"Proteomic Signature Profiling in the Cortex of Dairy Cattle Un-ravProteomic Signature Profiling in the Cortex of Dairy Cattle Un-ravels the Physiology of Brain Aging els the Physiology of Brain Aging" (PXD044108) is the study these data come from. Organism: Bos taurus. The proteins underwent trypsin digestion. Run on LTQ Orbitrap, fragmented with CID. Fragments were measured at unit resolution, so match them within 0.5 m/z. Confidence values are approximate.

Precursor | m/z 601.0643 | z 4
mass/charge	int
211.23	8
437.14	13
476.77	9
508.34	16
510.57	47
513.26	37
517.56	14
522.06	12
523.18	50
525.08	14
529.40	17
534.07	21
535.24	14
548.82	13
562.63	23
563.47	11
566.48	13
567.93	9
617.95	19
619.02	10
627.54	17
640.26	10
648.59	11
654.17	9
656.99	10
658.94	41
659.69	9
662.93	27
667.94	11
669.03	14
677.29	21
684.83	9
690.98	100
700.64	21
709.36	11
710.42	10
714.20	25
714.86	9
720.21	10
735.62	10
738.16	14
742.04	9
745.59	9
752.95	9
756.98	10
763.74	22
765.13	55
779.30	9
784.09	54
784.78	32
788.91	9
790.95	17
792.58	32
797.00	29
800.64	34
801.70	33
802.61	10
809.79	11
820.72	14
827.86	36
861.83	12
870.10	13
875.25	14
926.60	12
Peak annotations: 534.07: y5; 677.29: y12^2; 690.98: b6; 784.09: b13^2; 827.86: b14^2
Potential peptides: {"FLSLTEEDLNKFESLTMGAKK": "90%"}
Precursor error: +1.4 ppm | Explained intensity: 18% | Backbone bonds with an ion: 5 of 20 | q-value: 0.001 | Protein's organism: Bos taurus